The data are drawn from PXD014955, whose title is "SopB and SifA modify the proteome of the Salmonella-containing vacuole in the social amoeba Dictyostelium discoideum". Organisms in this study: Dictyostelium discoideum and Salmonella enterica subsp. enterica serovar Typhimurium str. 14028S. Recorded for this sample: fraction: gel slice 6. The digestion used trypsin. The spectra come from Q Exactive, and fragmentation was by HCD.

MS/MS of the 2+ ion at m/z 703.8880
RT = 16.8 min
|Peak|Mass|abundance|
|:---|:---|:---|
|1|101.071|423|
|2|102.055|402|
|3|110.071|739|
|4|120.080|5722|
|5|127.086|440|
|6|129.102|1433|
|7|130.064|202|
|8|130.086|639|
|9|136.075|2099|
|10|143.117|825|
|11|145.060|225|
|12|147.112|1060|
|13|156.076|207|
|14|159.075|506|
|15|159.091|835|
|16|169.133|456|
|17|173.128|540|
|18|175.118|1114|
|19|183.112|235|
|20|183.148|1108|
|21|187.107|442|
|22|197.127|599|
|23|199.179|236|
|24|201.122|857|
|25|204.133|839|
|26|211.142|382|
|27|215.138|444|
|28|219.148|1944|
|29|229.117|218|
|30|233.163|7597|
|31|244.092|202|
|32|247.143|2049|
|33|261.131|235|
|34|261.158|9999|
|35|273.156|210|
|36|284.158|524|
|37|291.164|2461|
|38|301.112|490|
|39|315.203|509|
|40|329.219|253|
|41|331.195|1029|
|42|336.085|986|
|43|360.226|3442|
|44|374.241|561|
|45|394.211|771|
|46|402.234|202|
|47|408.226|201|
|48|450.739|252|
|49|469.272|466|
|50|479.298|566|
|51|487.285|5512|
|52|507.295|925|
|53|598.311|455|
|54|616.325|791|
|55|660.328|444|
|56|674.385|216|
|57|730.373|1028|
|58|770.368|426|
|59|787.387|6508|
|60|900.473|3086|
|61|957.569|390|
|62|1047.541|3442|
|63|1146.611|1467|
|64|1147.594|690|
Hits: {"LFVFIGNEPVSGK": "99%"}
Modifications: none
Formula: C67H103N15O18
Error: +0.6 ppm
Intensity explained: 80%
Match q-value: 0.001
Observed mass: 1405.761 Da
Peak annotations: 102.055 immonium E, 120.080 immonium F, 129.102 y1-18, 130.086 y1-17, 145.060 int SG, 147.112 y1, 169.133 int PV-28, 187.107 y2-17, 197.127 int PV, 204.133 y2, 219.148 int FV-28, 233.163 a2, 244.092 int NE, 247.143 int FV, 261.158 b2, 273.156 y3-18, 284.158 int PVS, 291.164 y3, 301.112 int GNE, 360.226 b3, 394.211 int FVF, 450.739 y9(2+), 469.272 y5-18, 479.298 a4, 487.285 y5, 507.295 b4, 598.311 y6-18, 616.325 y6, 730.373 y7, 770.368 y8-17, 787.387 y8, 900.473 y9, 1047.541 y10, 1146.611 y11